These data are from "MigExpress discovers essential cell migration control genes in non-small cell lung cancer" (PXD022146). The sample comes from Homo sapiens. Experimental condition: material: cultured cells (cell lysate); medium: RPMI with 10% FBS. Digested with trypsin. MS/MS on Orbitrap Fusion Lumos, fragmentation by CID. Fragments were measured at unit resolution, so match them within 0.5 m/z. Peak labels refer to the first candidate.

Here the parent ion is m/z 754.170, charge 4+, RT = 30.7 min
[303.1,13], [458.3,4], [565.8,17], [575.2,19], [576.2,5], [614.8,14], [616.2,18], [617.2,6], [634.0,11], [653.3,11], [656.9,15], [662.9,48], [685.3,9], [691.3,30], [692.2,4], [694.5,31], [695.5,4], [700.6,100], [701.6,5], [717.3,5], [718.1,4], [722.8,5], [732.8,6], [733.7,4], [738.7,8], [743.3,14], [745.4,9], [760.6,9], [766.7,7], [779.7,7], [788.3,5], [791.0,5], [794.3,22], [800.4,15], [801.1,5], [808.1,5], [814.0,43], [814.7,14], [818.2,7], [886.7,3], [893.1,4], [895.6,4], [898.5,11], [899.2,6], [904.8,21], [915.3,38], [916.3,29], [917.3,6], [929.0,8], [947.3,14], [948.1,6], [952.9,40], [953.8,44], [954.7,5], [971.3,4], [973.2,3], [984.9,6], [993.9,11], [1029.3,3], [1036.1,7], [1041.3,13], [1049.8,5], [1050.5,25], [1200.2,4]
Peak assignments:
303.1: y2
616.2: y5
717.3: y6
818.2: y7
915.3: y8
814.0: y17³⁺
575.2: b3
634.0: b10³⁺
993.9: b11²⁺
662.9: b11³⁺
1050.5: b12²⁺
700.6: b12³⁺
947.3: b19³⁺
694.5: y16³⁺ or b12-H2O³⁺
800.4: b15³⁺ or y7-H2O
1041.3: b12-H2O²⁺ or y16²⁺
576.2: b3 iso1
617.2: y5 iso1
Sequence: (+229.16)-ETDK(+229.16)YIK(+229.16)EFGSLPTTPSEQR (prob. 0.99)
PTMs: a TMT 6/10/11-plex tag on the N-terminus, a TMT 6/10/11-plex tag on K4 and a TMT 6/10/11-plex tag on K7
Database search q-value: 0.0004
Protein: Syntaxin-7 (STX7, O15400)
Residues: 65-84
Observed mass: 3012.651 Da